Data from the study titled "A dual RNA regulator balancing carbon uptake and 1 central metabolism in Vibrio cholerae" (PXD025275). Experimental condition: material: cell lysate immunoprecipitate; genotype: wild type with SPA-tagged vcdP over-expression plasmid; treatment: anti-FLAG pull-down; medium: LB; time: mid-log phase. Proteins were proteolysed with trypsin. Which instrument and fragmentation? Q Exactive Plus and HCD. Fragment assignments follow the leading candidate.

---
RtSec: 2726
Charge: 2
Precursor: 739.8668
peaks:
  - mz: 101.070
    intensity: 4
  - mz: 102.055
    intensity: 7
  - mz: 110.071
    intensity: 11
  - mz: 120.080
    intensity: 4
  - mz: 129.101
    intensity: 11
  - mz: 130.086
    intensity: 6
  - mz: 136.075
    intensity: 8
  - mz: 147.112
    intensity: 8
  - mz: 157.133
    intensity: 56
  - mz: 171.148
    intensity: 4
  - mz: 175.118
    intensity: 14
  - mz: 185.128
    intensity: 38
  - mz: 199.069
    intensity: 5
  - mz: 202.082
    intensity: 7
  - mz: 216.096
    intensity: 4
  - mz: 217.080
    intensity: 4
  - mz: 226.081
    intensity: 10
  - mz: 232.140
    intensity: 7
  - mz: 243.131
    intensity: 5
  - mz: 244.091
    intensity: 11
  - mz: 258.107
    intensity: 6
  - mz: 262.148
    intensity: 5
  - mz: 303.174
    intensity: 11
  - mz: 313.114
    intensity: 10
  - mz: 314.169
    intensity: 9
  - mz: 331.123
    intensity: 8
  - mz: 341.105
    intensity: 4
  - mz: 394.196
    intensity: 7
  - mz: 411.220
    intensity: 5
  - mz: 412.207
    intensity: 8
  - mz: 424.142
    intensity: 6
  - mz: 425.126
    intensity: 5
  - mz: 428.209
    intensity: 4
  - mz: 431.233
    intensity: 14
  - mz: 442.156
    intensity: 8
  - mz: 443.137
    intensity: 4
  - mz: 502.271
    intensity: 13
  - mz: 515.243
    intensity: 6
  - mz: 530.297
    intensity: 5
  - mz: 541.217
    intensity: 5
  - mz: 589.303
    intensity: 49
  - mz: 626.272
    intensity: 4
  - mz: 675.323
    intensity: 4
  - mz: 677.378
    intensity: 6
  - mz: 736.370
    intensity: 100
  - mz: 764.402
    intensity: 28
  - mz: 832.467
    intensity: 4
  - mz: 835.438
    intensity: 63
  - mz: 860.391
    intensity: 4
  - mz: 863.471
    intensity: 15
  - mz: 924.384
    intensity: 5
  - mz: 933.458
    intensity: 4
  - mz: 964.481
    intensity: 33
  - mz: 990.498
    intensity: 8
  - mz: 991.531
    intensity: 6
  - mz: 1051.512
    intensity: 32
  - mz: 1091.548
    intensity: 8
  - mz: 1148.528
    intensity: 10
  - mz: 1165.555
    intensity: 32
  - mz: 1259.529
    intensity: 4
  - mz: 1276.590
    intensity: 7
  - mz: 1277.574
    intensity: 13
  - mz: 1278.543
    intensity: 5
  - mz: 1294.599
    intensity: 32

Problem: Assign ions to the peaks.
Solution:
- 175.12: y1 +R
- 232.14: y2 +G
- 303.17: y3 +A
- 431.23: y4 +Q
- 502.27: y5 +A
- 589.30: y6 +S
- 736.37: y7 +F
- 835.44: y8 +V
- 964.48: y9 +E
- 1051.51: y10 +S
- 1165.56: y11 +N
- 1294.60: y12 +E
- 185.13: b2 +AI
- 314.17: b3 +E
- 428.21: b4 +N
- 515.24: b5 +S
- 1148.53: y11-NH3
- 1276.59: y12-H2O
- 1277.57: y12-NH3
- 626.27: b6-H2O
- 157.13: a2
- 199.07: int SE-H2O
- 202.08: int NS
- 216.10: int EN-CO
- 217.08: int SE
- 226.08: int EN-H2O
- 243.13: int IE
- 244.09: int EN
- 313.11: int ENS-H2O
- 331.12: int ENS
- 101.07: imm(Q)
- 102.06: imm(E)
- 120.08: imm(F)

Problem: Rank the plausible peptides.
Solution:
* AIENSEVFSAQAGR | 0.99

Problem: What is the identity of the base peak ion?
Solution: That's y7 at m/z 736.370, in other words the last 7 residues (FSAQAGR), charge 1+.

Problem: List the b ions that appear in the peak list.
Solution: b2, b3, b4 and b5.